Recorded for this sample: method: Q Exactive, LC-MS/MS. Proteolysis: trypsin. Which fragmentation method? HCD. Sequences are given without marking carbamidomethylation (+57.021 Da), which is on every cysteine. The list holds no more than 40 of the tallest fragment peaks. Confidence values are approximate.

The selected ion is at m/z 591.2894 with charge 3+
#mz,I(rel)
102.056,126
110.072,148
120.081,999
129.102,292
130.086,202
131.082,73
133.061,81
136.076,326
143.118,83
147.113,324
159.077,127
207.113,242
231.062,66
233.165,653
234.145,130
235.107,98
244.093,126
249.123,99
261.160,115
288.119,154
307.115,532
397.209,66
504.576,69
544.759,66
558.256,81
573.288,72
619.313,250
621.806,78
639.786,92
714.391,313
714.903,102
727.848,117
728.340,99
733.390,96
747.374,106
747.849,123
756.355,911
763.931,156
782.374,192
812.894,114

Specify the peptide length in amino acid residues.
It has 14 residues.

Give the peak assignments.
- y(1), 147.113
- y(2), 234.145
- y(3), 397.209
- y(9)(2+), 621.806
- y(11)(2+), 727.848
- y(12)(2+), 756.355
- y(12)(3+), 504.576
- y(13)(2+), 812.894
- b(2), 261.160
- y(1)-H2O, 129.102
- y(1)-NH3, 130.086
- y(12)-NH3(2+), 747.849
- a(2), 233.165
- DQ internal, 244.093
- imm(H), 110.072
- imm(F), 120.081
- imm(Y), 136.076

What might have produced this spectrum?
FIGPDQHRNFYYSK
Reliability: 0.99